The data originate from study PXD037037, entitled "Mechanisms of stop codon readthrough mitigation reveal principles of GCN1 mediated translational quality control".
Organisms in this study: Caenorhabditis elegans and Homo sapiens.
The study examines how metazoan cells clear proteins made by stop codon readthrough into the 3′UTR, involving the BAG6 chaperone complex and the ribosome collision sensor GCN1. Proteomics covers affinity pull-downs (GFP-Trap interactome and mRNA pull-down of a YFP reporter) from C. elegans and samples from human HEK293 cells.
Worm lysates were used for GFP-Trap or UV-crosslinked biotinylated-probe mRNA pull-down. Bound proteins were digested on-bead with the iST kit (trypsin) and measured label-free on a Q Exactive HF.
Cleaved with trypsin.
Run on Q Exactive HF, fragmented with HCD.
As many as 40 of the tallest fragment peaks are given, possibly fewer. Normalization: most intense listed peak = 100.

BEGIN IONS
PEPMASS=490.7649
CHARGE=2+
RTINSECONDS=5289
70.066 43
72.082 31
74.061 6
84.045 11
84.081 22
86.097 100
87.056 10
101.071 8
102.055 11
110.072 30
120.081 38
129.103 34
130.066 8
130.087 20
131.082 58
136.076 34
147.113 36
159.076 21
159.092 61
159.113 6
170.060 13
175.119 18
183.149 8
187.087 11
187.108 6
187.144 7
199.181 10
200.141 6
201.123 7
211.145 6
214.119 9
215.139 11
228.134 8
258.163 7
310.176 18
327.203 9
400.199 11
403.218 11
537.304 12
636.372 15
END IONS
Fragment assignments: 147.113 y1 | 310.176 y2 | 537.304 y4 | 636.372 y5 | 159.076 b2 | 129.103 y1-H2O | 130.087 y1-NH3 | 403.218 y6-NH3^2 | 131.082 a2 | 200.141 internal-NL-CO | 214.119 internal-VN | 228.134 internal-NL | 327.203 internal-VNL | 400.199 internal-WVN | 72.082 immonium V | 84.081 immonium K-NH3 | 86.097 immonium L/I | 87.056 immonium N | 136.076 immonium Y | 159.092 immonium W
Call: SAWVNLYK
How sure: confident
PTMs: none; Formula: C47H69N11O12; Calculated mass: 979.5127 Da; Precursor mass error: +2.6 ppm; Matched intensity: 67%